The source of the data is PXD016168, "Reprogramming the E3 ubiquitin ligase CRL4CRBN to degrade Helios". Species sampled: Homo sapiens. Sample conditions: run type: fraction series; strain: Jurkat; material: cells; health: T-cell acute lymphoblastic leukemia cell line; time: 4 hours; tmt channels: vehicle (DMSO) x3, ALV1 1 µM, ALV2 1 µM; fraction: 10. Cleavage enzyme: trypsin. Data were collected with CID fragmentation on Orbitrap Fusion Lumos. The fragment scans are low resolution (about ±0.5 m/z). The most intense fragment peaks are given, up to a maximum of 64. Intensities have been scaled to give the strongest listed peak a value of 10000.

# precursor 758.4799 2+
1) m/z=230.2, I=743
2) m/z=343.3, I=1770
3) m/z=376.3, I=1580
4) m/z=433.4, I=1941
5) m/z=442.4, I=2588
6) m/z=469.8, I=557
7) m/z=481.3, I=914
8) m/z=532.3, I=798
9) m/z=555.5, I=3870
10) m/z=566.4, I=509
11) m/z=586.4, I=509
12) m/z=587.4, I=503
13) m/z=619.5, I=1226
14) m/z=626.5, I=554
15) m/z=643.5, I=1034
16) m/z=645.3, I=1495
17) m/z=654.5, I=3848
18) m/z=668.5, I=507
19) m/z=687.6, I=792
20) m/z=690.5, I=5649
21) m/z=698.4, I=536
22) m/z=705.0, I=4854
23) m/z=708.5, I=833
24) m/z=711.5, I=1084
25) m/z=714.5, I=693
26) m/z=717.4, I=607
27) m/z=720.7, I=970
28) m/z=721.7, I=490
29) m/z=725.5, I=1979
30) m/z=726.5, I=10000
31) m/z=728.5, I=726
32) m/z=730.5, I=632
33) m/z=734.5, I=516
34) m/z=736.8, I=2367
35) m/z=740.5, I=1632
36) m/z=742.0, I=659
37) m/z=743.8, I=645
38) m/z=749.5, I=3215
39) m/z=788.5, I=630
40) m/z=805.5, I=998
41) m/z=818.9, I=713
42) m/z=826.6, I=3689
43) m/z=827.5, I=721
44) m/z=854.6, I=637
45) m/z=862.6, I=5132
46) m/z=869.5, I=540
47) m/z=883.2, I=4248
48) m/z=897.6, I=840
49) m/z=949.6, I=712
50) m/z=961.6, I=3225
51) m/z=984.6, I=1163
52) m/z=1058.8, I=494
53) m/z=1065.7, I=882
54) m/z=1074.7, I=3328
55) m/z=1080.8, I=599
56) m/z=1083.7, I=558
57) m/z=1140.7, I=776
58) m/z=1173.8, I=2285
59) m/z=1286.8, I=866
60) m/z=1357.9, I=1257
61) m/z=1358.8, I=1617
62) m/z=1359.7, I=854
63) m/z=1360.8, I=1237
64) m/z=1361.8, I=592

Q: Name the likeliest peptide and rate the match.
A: (+229.16)-LVLVGDASVGK(+229.16) - high

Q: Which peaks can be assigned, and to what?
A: b1 (343.3); y1 (376.3); y2 (433.4); b2 (442.4); y8^2 (481.3); y3 (532.3); b3 (555.5); y4 (619.5); a4 (626.5); b4 (654.5); y5 (690.5); b5 (711.5); parent-18^2 (749.5); y6-17 (788.5); y6 (805.5); b6 (826.6); b6 isotope (827.5); y7 (862.6); b7 (897.6); y8 (961.6); b8 (984.6); b9-18 (1065.7); y9 (1074.7); b9 (1083.7); b10 (1140.7); y10 (1173.8)

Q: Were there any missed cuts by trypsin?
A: No.

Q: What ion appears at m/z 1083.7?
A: m/z 1083.7 is identified as b9, representing the first 9 residues (LVLVGDASV), charge 1+.

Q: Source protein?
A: Ras-related protein Rab-43 (RAB43, Q86YS6), residues 21 to 31.